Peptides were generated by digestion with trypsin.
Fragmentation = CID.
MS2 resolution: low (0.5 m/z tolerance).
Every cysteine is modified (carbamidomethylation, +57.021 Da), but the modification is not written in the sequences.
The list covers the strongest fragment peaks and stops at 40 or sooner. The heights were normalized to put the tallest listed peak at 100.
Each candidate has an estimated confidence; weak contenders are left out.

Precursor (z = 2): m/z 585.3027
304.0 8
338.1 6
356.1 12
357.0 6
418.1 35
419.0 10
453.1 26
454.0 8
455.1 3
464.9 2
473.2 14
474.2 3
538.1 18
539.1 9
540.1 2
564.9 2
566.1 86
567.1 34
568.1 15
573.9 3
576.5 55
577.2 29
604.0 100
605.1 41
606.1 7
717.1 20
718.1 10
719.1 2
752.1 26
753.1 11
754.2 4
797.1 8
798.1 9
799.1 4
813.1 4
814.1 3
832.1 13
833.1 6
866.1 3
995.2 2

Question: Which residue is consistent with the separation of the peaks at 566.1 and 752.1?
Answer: The gap is 186.0, which matches tryptophan (W), residue mass 186.1.

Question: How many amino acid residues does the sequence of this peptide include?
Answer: Residue count: 9.

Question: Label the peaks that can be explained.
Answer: y2 (304.0) | y3 (418.1) | y4 (604.0) | y5 (717.1) | y6 (832.1) | y7++ (473.2) | b3 (338.1) | b4 (453.1) | b5 (566.1) | b6 (752.1) | b7 (866.1) | b8 (995.2) | a5 (538.1) | precursor-H2O++ (576.5) | y3 isotope (419.0) | b4 isotope (454.0) | b5 isotope (567.1) | y4 isotope (605.1) | y5 isotope (718.1) | b6 isotope (753.1) | y6 isotope (833.1)

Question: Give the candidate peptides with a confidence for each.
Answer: (-17.03)-QLLDIWNER, probability 0.99

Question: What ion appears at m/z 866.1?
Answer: The peak at m/z 866.1 is b7: the first 7 residues (QLLDIWN), charge 1+.

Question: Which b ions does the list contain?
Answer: b3, b4, b5, b6, b7 and b8.